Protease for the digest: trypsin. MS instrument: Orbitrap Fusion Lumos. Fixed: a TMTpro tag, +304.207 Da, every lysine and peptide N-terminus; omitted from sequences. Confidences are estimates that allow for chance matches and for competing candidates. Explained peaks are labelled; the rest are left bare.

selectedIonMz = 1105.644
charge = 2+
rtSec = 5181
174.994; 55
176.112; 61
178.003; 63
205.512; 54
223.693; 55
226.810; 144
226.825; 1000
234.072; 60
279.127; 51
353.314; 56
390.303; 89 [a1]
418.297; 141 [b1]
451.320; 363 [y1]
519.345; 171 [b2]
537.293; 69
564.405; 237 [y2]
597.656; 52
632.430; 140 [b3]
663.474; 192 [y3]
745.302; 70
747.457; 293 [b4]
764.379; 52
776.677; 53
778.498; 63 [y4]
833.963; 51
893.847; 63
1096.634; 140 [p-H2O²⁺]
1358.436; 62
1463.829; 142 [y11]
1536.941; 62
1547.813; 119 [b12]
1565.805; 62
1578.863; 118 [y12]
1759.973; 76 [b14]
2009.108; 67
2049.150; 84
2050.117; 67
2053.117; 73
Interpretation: LTLN(+0.98)GDTAVELDVLK, 0.99
Mods: deamidation on N4
Molecular formula: C86[13C]14H170N18[15N]4O32
Calculated mass: 2209.2703 Da
Matched intensity: 48%
Bond coverage: 8 of 14
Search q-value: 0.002
Measured neutral mass: 2209.273 Da